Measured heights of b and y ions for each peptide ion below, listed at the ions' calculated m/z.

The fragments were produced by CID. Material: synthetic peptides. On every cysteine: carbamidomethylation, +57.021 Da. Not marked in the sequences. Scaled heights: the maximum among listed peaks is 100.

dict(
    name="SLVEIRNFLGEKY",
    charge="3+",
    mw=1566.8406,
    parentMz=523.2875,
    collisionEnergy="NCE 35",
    peaks=[(182.0812,2,"y1"),(201.1234,6,"b2"),(300.1918,2,"b3"),(349.7134,1,"b6^2"),(429.2344,2,"b4"),(435.7214,1,"y7^2"),(439.2187,1,"y3"),(480.2691,7,"b8^2"),(496.2402,14,"y4"),(513.7720,4,"y8^2"),(536.8111,3,"b9^2"),(570.3140,8,"y9^2"),(609.3243,4,"y5"),(634.8353,13,"y10^2"),(684.3695,100,"y11^2"),(693.8906,4,"b12^2"),(959.5309,1,"b8")]
)

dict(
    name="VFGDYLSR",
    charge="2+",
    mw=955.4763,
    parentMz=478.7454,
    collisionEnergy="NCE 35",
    peaks=[(247.1441,25,"b2"),(262.1510,3,"y2"),(304.1656,2,"b3"),(375.2350,4,"y3"),(419.1925,5,"b4"),(429.2112,6,"y7^2"),(538.2984,8,"y4"),(582.2559,2,"b5"),(653.3253,3,"y5"),(695.3399,2,"b6"),(710.3468,100,"y6"),(857.4152,9,"y7")]
)

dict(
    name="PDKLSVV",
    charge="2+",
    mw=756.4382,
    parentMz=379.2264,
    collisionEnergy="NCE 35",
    peaks=[(118.0863,30,"y1"),(213.0870,21,"b2"),(217.1547,16,"y2"),(304.1867,7,"y3"),(320.6869,99,"b6^2"),(330.7000,4,"y6^2"),(341.1819,22,"b3"),(417.2708,3,"y4"),(454.2660,29,"b4"),(541.2980,16,"b5"),(545.3657,47,"y5"),(640.3665,100,"b6"),(660.3926,71,"y6")]
)

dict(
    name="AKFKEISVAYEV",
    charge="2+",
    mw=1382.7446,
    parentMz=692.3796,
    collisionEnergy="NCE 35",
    peaks=[(247.1288,8,"y2"),(347.2078,4,"b3"),(402.7343,3,"b7^2"),(410.1922,20,"y3"),(475.3027,5,"b4"),(481.2293,14,"y4"),(487.7871,5,"b9^2"),(519.2793,2,"y9^2"),(569.3188,28,"b10^2"),(580.2977,17,"y5"),(592.8135,2,"y10^2"),(604.3453,21,"b5"),(633.8401,100,"b11^2"),(656.8610,11,"y11^2"),(667.3297,16,"y6"),(717.4294,35,"b6"),(780.4138,9,"y7"),(804.4614,22,"b7"),(903.5298,61,"b8"),(909.4564,3,"y8"),(974.5670,53,"b9"),(1037.5514,6,"y9"),(1137.6302,45,"b10"),(1184.6198,15,"y10")]
)

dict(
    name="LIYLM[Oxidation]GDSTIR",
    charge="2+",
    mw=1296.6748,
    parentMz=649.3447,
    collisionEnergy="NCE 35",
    peaks=[(227.1754,8,"b2"),(288.2030,2,"y2"),(389.2507,4,"y3"),(390.2387,16,"b3"),(398.1869,3,"y7^2"),(476.2827,29,"y4"),(503.3228,7,"b4"),(536.2606,100,"y9^2"),(591.3097,5,"y5"),(592.8026,7,"y10^2"),(707.3796,2,"b6"),(795.3665,41,"y7"),(822.4066,6,"b7"),(908.4506,29,"y8"),(909.4387,8,"b8"),(1010.4863,2,"b9"),(1071.5139,47,"y9"),(1123.5704,2,"b10")]
)

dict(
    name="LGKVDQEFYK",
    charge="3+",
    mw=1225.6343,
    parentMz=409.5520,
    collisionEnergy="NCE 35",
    peaks=[(257.1552,5,"b5^2"),(299.2078,1,"b3"),(310.1761,3,"y2"),(321.1845,2,"b6^2"),(357.6765,2,"y5^2"),(385.7058,4,"b7^2"),(398.2762,4,"b4"),(457.2445,8,"y3"),(513.3031,2,"b5"),(528.7717,8,"y8^2"),(557.2824,100,"y9^2"),(586.2871,6,"y4"),(641.3617,1,"b6"),(714.3457,2,"y5"),(928.4411,1,"y7")]
)

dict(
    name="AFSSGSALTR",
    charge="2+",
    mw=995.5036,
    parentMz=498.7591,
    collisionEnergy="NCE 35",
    peaks=[(175.1190,4,"y1"),(219.1128,28,"b2"),(276.1666,10,"y2"),(306.1448,12,"b3"),(389.2507,20,"y3"),(393.1768,4,"b4"),(450.1983,7,"b5"),(460.2878,10,"y4"),(463.2405,10,"y9^2"),(537.2303,3,"b6"),(547.3198,12,"y5"),(604.3413,26,"y6"),(608.2675,5,"b7"),(691.3734,26,"y7"),(721.3515,6,"b8"),(778.4053,100,"y8"),(822.3992,3,"b9")]
)

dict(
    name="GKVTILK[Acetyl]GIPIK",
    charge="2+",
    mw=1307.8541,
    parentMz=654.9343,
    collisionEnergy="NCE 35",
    peaks=[(186.1237,2,"b2"),(260.1969,2,"y2"),(285.1921,6,"b3"),(357.2496,60,"y3"),(386.2398,3,"b4"),(462.3181,2,"y8^2"),(470.3337,12,"y4"),(499.3239,11,"b5"),(525.3395,1,"b10^2"),(527.3552,29,"y5"),(562.3761,2,"y10^2"),(581.8815,2,"b11^2"),(612.4079,10,"b6"),(626.4236,5,"y11^2"),(697.4607,18,"y6"),(782.5134,23,"b7"),(810.5447,34,"y7"),(839.5349,11,"b8"),(923.6288,12,"y8"),(952.6190,100,"b9"),(1024.6765,36,"y9"),(1049.6718,2,"b10"),(1123.7449,21,"y10"),(1162.7559,12,"b11")]
)

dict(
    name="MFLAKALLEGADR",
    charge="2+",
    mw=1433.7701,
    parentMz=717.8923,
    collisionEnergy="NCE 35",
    peaks=[(279.1162,17,"b2"),(290.1459,1,"y2"),(361.1830,2,"y3"),(387.2112,2,"y7^2"),(388.2304,2,"b7^2"),(392.2002,27,"b3"),(418.2045,29,"y4"),(463.2374,13,"b4"),(486.7773,9,"y9^2"),(522.2958,11,"y10^2"),(547.2471,25,"y5"),(573.3230,1,"b11^2"),(578.8379,26,"y11^2"),(591.3323,6,"b5"),(652.3721,7,"y12^2"),(660.3311,39,"y6"),(662.3694,22,"b6"),(773.4152,51,"y7"),(775.4535,16,"b7"),(844.4523,100,"y8"),(888.5375,20,"b8"),(972.5472,40,"y9"),(1017.5801,15,"b9"),(1043.5844,27,"y10"),(1074.6016,2,"b10"),(1145.6387,2,"b11"),(1156.6685,9,"y11"),(1260.6656,8,"b12")]
)

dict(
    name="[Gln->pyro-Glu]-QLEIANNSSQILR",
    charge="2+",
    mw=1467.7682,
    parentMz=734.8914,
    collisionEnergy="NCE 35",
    peaks=[(225.1234,3,"b2"),(288.2030,28,"y2"),(352.2085,1,"y6^2"),(354.1660,22,"b3"),(401.2871,39,"y3"),(409.2299,3,"y7^2"),(466.2514,5,"y8^2"),(467.2500,57,"b4"),(501.7700,3,"y9^2"),(529.3456,22,"y4"),(538.2871,48,"b5"),(558.3120,48,"y10^2"),(616.3777,34,"y5"),(622.8333,29,"y11^2"),(652.3301,17,"b6"),(679.3754,5,"y12^2"),(703.4097,100,"y6"),(766.3730,25,"b7"),(817.4526,37,"y7"),(853.4050,34,"b8"),(931.4955,73,"y8"),(940.4371,7,"b9"),(1002.5327,79,"y9"),(1068.4956,13,"b10"),(1115.6167,5,"y10"),(1181.5797,42,"b11"),(1244.6593,3,"y11"),(1294.6637,55,"b12")]
)

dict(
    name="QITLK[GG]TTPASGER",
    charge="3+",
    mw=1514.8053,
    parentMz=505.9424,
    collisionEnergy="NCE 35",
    peaks=[(175.1190,1,"y1"),(242.1499,2,"b2"),(308.6561,53,"y6^2"),(359.1799,5,"y7^2"),(361.1830,5,"y3"),(400.2372,1,"b6^2"),(409.7038,2,"y8^2"),(448.2150,11,"y4"),(450.7611,16,"b7^2"),(456.2816,3,"b4"),(499.2875,11,"b8^2"),(519.2521,4,"y5"),(530.7727,4,"y9^2"),(578.3220,1,"b10^2"),(587.3148,3,"y10^2"),(616.3049,100,"y6"),(637.8386,15,"y11^2"),(671.3541,1,"b12^2"),(717.3526,3,"y7"),(818.4003,2,"y8"),(900.5149,4,"b7")]
)